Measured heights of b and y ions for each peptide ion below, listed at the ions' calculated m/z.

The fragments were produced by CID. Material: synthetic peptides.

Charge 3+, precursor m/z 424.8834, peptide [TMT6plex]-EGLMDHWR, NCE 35
175.1190 21 y1
249.6322 58 y3++
307.1457 25 y4++
359.2128 10 b1
361.1983 62 y2
372.6660 27 y5++
416.2343 54 b2
456.7260 30 b6++
457.7187 15 y7++
498.2572 47 y3
529.3184 100 b3
549.7656 17 b7++
613.2841 49 y4
660.3588 20 b4
744.3246 12 y5
775.3857 39 b5
914.4301 1 y7

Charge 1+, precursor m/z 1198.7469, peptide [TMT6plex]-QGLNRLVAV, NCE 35
358.2288 12 b1
415.2502 12 b2
528.3343 28 b3
557.3770 10 y5
642.3773 38 b4
671.4199 7 y6
784.5040 5 y7
798.4783 79 b5
841.5254 24 y8
911.5624 22 b6
1010.6309 40 b7
1081.6680 100 b8

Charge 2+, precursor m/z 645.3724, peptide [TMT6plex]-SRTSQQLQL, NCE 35
260.1605 1 y2
395.2245 2 b5++
459.2538 17 b6++
473.3033 1 b2
501.3031 7 y4
515.7958 15 b7++
579.8251 100 b8++
789.4417 3 b5
917.5002 6 b6
1030.5842 11 b7

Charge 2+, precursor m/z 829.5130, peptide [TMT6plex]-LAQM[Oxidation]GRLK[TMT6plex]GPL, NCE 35
343.2543 43 b1
414.2914 43 b2
485.3240 8 y7++
542.3500 45 b3
643.4340 58 y4
658.3895 15 y10++
686.9286 100 b8++
689.3854 20 b4
715.4393 90 b9++
746.4068 8 b5
756.5181 50 y5
763.9657 40 b10++
902.5079 22 b6
912.6192 8 y6
969.6407 48 y7
1015.5920 20 b7
1116.6760 15 y8
1244.7346 12 y9
1315.7717 40 y10
1429.8713 12 b9

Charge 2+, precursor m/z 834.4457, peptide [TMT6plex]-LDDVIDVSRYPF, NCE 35
263.1390 5 y2
343.2543 9 b1
426.2024 3 y3
458.2812 27 b2
573.3082 73 b3
582.3035 4 y4
605.8088 4 y10++
621.8482 59 b9++
663.3223 2 y11++
669.3355 15 y5
672.3766 18 b4
703.3799 32 b10++
751.9062 9 b11++
768.4039 100 y6
785.4606 23 b5
883.4308 9 y7
900.4876 94 b6
996.5149 10 y8
999.5560 10 b7
1086.5880 4 b8
1095.5834 53 y9
1210.6102 21 y10
1242.6891 2 b9
1325.6372 11 y11
1405.7524 2 b10

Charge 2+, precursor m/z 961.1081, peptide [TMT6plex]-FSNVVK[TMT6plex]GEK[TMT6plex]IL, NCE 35
377.2386 4 b1
464.2707 5 b2
567.3578 3 b6++
573.3865 2 y6++
578.3136 13 b3
595.8685 2 b7++
602.4438 20 y3
622.9208 4 y7++
660.3898 6 b8++
672.4550 5 y8++
677.3820 13 b4
729.4764 6 y9++
731.4865 7 y4
772.9924 10 y10++
776.4504 16 b5
788.5079 28 y5
839.0187 100 b9++
895.5608 82 b10++
1133.7083 23 b6
1145.7659 21 y6
1190.7297 4 b7
1244.8342 16 y7
1319.7723 20 b8
1343.9026 6 y8
1457.9456 4 y9
1544.9775 10 y10

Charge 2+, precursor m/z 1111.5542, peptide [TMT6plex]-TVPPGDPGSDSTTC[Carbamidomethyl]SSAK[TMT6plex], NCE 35
331.2179 4 b1
376.2757 1 y1
430.2863 23 b2
621.3769 2 y4
713.8377 5 y12++
781.4075 3 y5
796.4402 72 b6
848.3883 3 y15++
882.4553 3 y6
896.9147 52 y16++
946.4489 4 y17++
983.5029 3 y7
1070.5349 21 y8
1152.5735 7 b10
1185.5619 2 y9
1272.5939 2 y10
1426.6681 100 y12
1598.7166 2 y14
1695.7693 2 y15
1775.7955 1 b16
1792.8220 20 y16

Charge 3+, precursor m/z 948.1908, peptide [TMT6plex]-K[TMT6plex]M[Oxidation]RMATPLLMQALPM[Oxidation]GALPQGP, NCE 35
301.1506 2 y3
398.2034 18 y4
511.2875 2 y5
597.3486 2 b6++
639.3461 1 y7
645.8749 1 b7++
702.4170 2 b8++
734.4635 1 b2
758.9590 6 b9++
786.3815 2 y8
824.4792 9 b10++
883.4342 26 y9
888.5085 18 b11++
890.5646 21 b3
924.0271 24 b12++
980.5692 64 b13++
996.5182 2 y10
1029.0956 1 b14++
1102.6133 8 b15++
1131.1240 1 b16++
1166.6426 23 b17++
1193.6899 2 b6
1223.1846 100 b18++
1271.7109 2 b19++
1335.7402 6 b20++
1364.2510 2 b21++
1552.8226 1 y15

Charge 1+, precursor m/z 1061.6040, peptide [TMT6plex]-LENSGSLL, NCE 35
343.2543 7 b1
472.2969 21 b2
476.2715 1 y5
586.3398 17 b3
590.3144 2 y6
673.3718 21 b4
719.3570 5 y7
730.3933 64 b5
817.4253 71 b6
930.5094 100 b7

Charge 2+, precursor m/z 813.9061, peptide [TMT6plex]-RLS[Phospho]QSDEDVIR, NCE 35
288.2030 3 y2
373.6876 2 y6++
386.2713 20 b1
387.2714 73 y3
498.7393 2 b6++
499.3554 13 b2
502.2984 29 y4
563.2606 8 b7++
564.7321 3 y9++
620.7740 5 b8++
621.2741 6 y10++
631.3409 100 y5
666.3538 5 b3
670.3083 6 b9++
726.8503 9 b10++
746.3679 18 y6
794.4123 9 b4
833.4000 23 y7
881.4443 4 b5
961.4585 23 y8
996.4713 57 b6
1125.5139 18 b7
1128.4569 11 y9
1240.5408 33 b8
1241.5409 24 y10
1339.6093 3 b9
1452.6934 15 b10

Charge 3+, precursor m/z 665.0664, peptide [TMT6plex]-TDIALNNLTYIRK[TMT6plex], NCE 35
331.2179 5 b1
376.2757 19 y1
404.7657 3 y4++
446.2448 46 b2
455.2896 3 y5++
511.8316 4 y6++
532.3768 4 y2
559.3289 10 b3
568.8531 6 y7++
625.8746 6 y8++
630.3660 23 b4
645.4609 11 y3
682.4166 10 y9++
717.9351 26 y10++
743.4501 18 b5
774.4772 100 y11++
808.5242 9 y4
809.4617 17 b12++
831.9907 14 y12++
857.4930 10 b6
909.5719 28 y5
971.5359 9 b7
1022.6560 2 y6
1084.6200 3 b8
1136.6989 2 y7
1185.6677 1 b9
1250.7418 4 y8
1363.8259 2 y9
1434.8630 1 y10
1461.8151 1 b11